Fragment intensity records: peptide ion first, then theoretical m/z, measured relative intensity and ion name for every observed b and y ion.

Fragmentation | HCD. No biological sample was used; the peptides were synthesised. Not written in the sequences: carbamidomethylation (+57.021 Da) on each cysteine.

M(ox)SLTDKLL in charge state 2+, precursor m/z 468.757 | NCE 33
<peaks>
132.102 | 100 (y1)
235.075 | 67 (b2)
589.356 | 38 (y5)
245.186 | 28 (y2)
348.159 | 23 (b3)
488.308 | 21 (y4)
702.440 | 21 (y6)
564.233 | 20 (b5)
373.281 | 18 (y3)
805.412 | 16 (b7)
</peaks>

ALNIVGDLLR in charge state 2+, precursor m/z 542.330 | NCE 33
<peaks>
672.404 | 100 (y6)
573.336 | 64 (y5)
299.171 | 43 (b3)
899.531 | 43 (y8)
785.488 | 25 (y7)
185.128 | 18 (b2)
401.287 | 16 (y3)
412.255 | 9 (b4)
175.119 | 7 (y1)
516.314 | 5 (y4)
288.203 | 2 (y2)
</peaks>

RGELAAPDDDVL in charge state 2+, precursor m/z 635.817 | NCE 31
<peaks>
1040.464 | 100 (b10)
598.331 | 79 (b6)
527.294 | 15 (b5)
1139.533 | 9 (b11)
673.304 | 8 (y6)
132.102 | 7 (y1)
231.170 | 6 (y2)
810.410 | 5 (b8)
925.437 | 5 (b9)
456.257 | 3 (b4)
343.172 | 2 (b3)
744.341 | 2 (y7)
520.736 | 1 (b10²⁺)
</peaks>

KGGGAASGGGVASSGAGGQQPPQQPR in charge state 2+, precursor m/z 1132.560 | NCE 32
<peaks>
722.394 | 100 (y6)
1542.725 | 30 (b20)
1465.714 | 26 (y15)
272.172 | 22 (y2)
799.406 | 22 (b11)
1092.554 | 17 (y10)
1394.677 | 17 (y14)
442.241 | 13 (b6)
625.342 | 13 (y5)
870.443 | 13 (b12)
1220.613 | 13 (y12)
1307.645 | 13 (y13)
175.119 | 9 (y1)
400.230 | 9 (y3)
529.273 | 9 (b7)
850.453 | 9 (y7)
1068.512 | 9 (y25²⁺)
1172.565 | 9 (b16)
1414.667 | 9 (b19)
1621.804 | 9 (y17)
1678.826 | 9 (y18)
1735.847 | 9 (y19)
1822.879 | 9 (y20)
</peaks>

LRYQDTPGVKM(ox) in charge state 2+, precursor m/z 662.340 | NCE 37
<peaks>
676.341 | 100 (b5)
931.463 | 75 (b8)
294.148 | 50 (y2)
1030.532 | 45 (b9)
777.389 | 38 (b6)
166.053 | 23 (y1)
547.291 | 13 (y5)
270.192 | 9 (b2)
561.314 | 7 (b4)
1158.627 | 7 (b10)
389.198 | 6 (b6²⁺)
433.256 | 4 (b3)
466.235 | 4 (b8²⁺)
648.339 | 4 (y6)
393.217 | 3 (y3)
437.725 | 1 (b7²⁺)
579.817 | 1 (b10²⁺)
874.442 | 1 (b7)
</peaks>

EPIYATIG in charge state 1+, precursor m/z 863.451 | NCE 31
<peaks>
574.287 | 100 (b5)
503.250 | 88 (b4)
340.187 | 77 (b3)
675.335 | 60 (b6)
227.103 | 30 (b2)
290.171 | 23 (y3)
189.123 | 21 (y2)
524.271 | 14 (y5)
788.419 | 9 (b7)
361.208 | 7 (y4)
734.408 | 2 (y7)
</peaks>

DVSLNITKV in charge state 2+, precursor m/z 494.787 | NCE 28
<peaks>
774.472 | 100 (y7)
215.103 | 40 (b2)
574.356 | 26 (y5)
347.229 | 19 (y3)
246.181 | 18 (y2)
302.135 | 12 (b3)
687.440 | 12 (y6)
460.313 | 7 (y4)
118.086 | 4 (y1)
642.346 | 4 (b6)
743.393 | 2 (b7)
</peaks>

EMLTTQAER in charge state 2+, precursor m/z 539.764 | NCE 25
<peaks>
705.353 | 100 (y6)
604.305 | 79 (y5)
818.437 | 67 (y7)
261.090 | 41 (b2)
503.257 | 35 (y4)
375.199 | 25 (y3)
409.722 | 13 (y7²⁺)
304.162 | 9 (y2)
175.119 | 8 (y1)
353.180 | 8 (y6²⁺)
374.174 | 8 (b3)
302.656 | 3 (y5²⁺)
475.222 | 2 (b4)
949.477 | 2 (y8)
475.242 | 1 (y8²⁺)
</peaks>

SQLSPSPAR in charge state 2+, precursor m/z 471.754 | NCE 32
<peaks>
216.098 | 100 (b2)
727.410 | 86 (y7)
527.294 | 85 (y5)
614.326 | 75 (y6)
329.182 | 16 (b3)
175.119 | 10 (y1)
264.150 | 7 (y5²⁺)
343.209 | 6 (y3)
430.241 | 5 (y4)
416.214 | 4 (b4)
246.156 | 1 (y2)
307.666 | 1 (y6²⁺)
</peaks>